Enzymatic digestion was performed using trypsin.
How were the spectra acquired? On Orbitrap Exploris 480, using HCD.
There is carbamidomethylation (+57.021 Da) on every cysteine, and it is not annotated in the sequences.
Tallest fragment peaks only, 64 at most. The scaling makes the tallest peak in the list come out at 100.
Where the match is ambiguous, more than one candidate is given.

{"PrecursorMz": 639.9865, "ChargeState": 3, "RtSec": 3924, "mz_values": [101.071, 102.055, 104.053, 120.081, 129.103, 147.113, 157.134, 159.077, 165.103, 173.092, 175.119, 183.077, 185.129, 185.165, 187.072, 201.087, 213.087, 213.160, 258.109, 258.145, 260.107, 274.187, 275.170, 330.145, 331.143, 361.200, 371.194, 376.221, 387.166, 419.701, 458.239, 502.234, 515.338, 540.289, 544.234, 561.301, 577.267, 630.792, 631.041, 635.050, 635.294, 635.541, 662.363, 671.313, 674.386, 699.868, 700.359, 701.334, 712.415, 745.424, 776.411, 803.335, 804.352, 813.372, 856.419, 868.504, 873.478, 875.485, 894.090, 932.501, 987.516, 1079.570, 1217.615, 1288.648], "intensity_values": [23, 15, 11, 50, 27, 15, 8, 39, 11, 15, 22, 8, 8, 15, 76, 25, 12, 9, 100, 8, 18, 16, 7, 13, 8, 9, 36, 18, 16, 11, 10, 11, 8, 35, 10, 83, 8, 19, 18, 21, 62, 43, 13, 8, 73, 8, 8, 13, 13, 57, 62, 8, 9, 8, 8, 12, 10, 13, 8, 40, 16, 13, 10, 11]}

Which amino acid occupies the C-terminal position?
K, lysine.

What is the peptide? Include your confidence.
DAALMQATENQALGQTQK
Chance of being right: 0.99

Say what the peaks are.
147.113 -> y1+; 275.170 -> y2+; 376.221 -> y3+; 561.301 -> y5+; 674.386 -> y6+; 745.424 -> y7+; 873.478 -> y8+; 987.516 -> y9+; 1217.615 -> y11+; 1288.648 -> y12+; 187.072 -> b2+; 258.109 -> b3+; 371.194 -> b4+; 502.234 -> b5+; 701.334 -> b7+; 129.103 -> y1-H2O+; 258.145 -> y2-NH3+; 159.077 -> a2+; 157.134 -> internal-AL-CO; 173.092 -> internal-AT; 185.129 -> internal-AL; 260.107 -> internal-MQ; 331.143 -> internal-MQA; 101.071 -> Q immonium; 102.055 -> E immonium; 104.053 -> M immonium
Likely also present: EAFGVNM(+15.99)QIVR, charge 2, m/z 640.33; its peaks: 175.119 -> y1+; 201.087 -> b2+; 274.187 -> y2+; 662.363 -> y5+; 776.411 -> y6+; 875.485 -> y7+; 932.501 -> y8+; 1079.570 -> y9+